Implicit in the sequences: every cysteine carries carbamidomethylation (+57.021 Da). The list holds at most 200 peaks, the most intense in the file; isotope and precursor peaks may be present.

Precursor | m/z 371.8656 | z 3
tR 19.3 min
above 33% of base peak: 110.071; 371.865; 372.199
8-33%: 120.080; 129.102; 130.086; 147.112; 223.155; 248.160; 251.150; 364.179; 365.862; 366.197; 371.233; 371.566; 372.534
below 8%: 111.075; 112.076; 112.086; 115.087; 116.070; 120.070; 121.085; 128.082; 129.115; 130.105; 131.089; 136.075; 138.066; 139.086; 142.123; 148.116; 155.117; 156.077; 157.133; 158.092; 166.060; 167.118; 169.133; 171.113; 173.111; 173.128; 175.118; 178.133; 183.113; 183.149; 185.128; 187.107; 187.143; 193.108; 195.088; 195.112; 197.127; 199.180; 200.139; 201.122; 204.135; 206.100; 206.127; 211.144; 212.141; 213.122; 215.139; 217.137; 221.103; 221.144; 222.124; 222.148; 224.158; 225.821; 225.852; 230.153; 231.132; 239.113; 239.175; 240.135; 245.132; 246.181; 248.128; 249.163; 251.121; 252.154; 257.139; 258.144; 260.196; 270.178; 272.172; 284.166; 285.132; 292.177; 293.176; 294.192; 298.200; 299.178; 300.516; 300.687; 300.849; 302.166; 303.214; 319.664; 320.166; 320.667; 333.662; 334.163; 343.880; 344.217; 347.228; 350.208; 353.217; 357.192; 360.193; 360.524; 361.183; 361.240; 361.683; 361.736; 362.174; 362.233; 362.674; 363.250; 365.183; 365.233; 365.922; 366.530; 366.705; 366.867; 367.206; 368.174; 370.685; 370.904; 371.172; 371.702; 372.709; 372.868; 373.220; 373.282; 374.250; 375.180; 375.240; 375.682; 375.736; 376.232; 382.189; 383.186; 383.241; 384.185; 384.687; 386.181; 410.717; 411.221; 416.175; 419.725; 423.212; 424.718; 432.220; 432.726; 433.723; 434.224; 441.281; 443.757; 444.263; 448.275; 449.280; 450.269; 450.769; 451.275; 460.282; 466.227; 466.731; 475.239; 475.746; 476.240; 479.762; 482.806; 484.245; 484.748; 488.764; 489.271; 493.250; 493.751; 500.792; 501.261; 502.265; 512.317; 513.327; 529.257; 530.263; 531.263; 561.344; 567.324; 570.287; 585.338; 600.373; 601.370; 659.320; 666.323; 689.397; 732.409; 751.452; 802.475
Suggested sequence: HLMFHTVTK (99%)
Formula: C51H80N14O12S | Monoisotopic mass: 1112.5801 Da | Precursor error: -4.6 ppm | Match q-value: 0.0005 | Source protein: AT-rich interactive domain-containing protein 2 (ARID2, Q68CP9) | Taxon: Homo sapiens | Precursor neutral mass: 1112.575 Da | Order not shown by the fragments: none
Fragment ions: 110.071 immonium H, 111.075 immonium H M+1, 116.070 y2-NH3 2+, 120.080 immonium F, 121.085 immonium F M+1, 129.102 y1-H2O, 130.086 y1-NH3, 130.105 y1-H2O M+1, 131.089 y1-NH3 M+1, 147.112 y1, 148.116 y1 M+1, 173.128 TV-CO internal, 183.113 TV-H2O internal, 201.122 TV internal, 217.137 LM-CO internal, 221.103 HT-H2O internal, 223.155 a2, 224.158 a2 M+1, 230.153 y2-H2O, 231.132 y2-NH3, 239.113 HT internal, 245.132 LM internal, 248.160 y2, 249.163 y2 M+1, 251.150 b2, 252.154 b2 M+1, 257.139 FH-CO internal, 284.166 y5-H2O 2+, 285.132 FH internal, 293.176 y5 2+, 333.662 b5 2+, 334.163 b5 2+ M+1, 347.228 y3, 364.179 b3-H2O, 365.183 b3-H2O M+1, 365.862 parent-H2O 3+, 366.197 parent-H2O 3+ M+1, 366.530 parent-H2O 3+ M+2, 366.705 y6 2+, 366.867 parent-H2O 3+ M+3, 368.174 FHT-H2O internal, 371.865 parent 3+, 372.199 parent 3+ M+1, 372.534 parent 3+ M+2, 372.868 parent 3+ M+3, 375.180 b6-H2O 2+, 375.682 b6-H2O 2+ M+1, 382.189 b3, 384.185 b6 2+, 384.687 b6 2+ M+1, 386.181 FHT internal, 416.175 MFH internal, 423.212 y7-H2O 2+, 424.718 b7-H2O 2+, 432.220 y7 2+, 433.723 b7 2+, 434.224 b7 2+ M+1, 448.275 y4, 449.280 y4 M+1, 475.239 b8-H2O 2+, 479.762 y8-H2O 2+, 484.245 b8 2+, 484.748 b8 2+ M+1, 488.764 y8 2+, 501.261 a4, 502.265 a4 M+1, 529.257 b4, 530.263 b4 M+1, 531.263 b4 M+2, 567.324 y5-H2O, 585.338 y5, 666.323 b5, 732.409 y6

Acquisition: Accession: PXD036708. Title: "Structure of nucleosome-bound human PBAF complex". Sample organism: Homo sapiens. Experimental condition: strain: Expi293F; material: purified recombinant PBAF complex bound to acetylated nucleosome; treatment: DSS cross-linking with ADP-BeF3. Peptides were generated by digestion with trypsin. Setup: Q Exactive, HCD.